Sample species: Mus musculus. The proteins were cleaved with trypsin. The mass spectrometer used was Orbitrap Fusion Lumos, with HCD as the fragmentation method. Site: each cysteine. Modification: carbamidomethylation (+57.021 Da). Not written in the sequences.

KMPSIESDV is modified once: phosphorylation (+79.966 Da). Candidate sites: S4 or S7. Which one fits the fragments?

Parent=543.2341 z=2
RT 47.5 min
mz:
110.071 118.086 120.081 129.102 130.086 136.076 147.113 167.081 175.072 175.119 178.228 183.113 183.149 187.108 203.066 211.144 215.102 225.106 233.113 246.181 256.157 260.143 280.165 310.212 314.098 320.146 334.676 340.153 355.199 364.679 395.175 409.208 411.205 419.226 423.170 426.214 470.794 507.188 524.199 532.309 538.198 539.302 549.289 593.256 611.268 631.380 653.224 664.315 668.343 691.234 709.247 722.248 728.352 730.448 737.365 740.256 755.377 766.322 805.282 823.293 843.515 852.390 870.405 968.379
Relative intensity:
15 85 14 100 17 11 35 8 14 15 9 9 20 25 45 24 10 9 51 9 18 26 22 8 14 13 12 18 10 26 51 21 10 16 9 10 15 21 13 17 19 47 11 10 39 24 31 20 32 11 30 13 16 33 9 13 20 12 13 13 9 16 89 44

The site is S4, that is, KMPS(+79.97)IESDV. Evidence: y3 at 320.146, b4 at 524.199 and b6 at 766.322. Fits S4. Does not fit S7.

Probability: 99%
Annotation: 118.09 y1, 233.11 y2, 320.15 y3, 260.14 b2, 524.20 b4, 766.32 b6, 968.38 b8, 215.10 y2-H2O, 728.35 y7-H3PO4, 426.21 b4-H3PO4, 539.30 b5-H3PO4, 668.34 b6-H3PO4, 334.68 b6-H3PO4++, 755.38 b7-H3PO4, 870.41 b8-H3PO4, 507.19 internal-PS(+79.97)IE, 709.25 internal-PS(+79.97)IESD